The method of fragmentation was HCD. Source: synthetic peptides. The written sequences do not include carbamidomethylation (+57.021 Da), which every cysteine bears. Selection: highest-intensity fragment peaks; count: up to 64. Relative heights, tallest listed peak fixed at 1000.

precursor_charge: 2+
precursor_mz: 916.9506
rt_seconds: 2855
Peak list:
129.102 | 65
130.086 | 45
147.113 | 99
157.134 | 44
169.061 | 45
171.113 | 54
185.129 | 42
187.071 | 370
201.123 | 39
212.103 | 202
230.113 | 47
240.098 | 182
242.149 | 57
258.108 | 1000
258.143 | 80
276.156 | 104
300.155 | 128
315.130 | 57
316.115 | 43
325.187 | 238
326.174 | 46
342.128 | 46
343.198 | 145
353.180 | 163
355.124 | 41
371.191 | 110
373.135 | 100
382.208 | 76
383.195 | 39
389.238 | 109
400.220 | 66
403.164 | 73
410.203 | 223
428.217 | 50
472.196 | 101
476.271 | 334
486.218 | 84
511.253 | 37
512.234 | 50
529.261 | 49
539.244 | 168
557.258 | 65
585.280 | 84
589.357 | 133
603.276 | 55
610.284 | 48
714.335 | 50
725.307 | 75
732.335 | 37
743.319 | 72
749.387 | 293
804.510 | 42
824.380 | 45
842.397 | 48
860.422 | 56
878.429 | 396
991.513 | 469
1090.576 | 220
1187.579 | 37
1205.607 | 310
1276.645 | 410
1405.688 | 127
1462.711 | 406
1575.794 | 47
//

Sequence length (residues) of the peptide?
The peptide is 17 residues long.

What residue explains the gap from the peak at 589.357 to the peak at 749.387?
The separation is 160.030, consistent with cysteine (C) with carbamidomethylation at residue mass 160.031.

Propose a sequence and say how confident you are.
- EGALGEADVIECLSLEK: firm

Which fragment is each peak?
{"y1-H2O": 129.102, "y1-NH3": 130.086, "y1": 147.113, "AL-CO internal": 157.134, "b2-H2O": 169.061, "LG internal": 171.113, "AL internal": 185.129, "b2": 187.071, "LS internal": 201.123, "a3": 230.113, "b3-H2O": 240.098, "GAL internal": 242.149, "b3": 258.108, "y2-H2O": 258.143, "y2": 276.156, "LGE internal": 300.155, "EAD internal": 316.115, "a4": 343.198, "b4-H2O": 353.180, "b4": 371.191, "GEAD internal": 373.135, "y3": 389.238, "a5": 400.220, "IEC internal": 403.164, "b5-H2O": 410.203, "b5": 428.217, "y4": 476.271, "a6": 529.261, "b6-H2O": 539.244, "b6": 557.258, "y5": 589.357, "b7-H2O": 610.284, "b8-H2O": 725.307, "b8": 743.319, "y6": 749.387, "b9-H2O": 824.380, "b9": 842.397, "y7-H2O": 860.422, "y7": 878.429, "y8": 991.513, "y9": 1090.576, "y10": 1205.607, "y11": 1276.645, "y12": 1405.688, "y13": 1462.711, "y14": 1575.794}

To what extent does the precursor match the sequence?
The theoretical value, m/z 916.9509, yields a relative error of -0.4 ppm.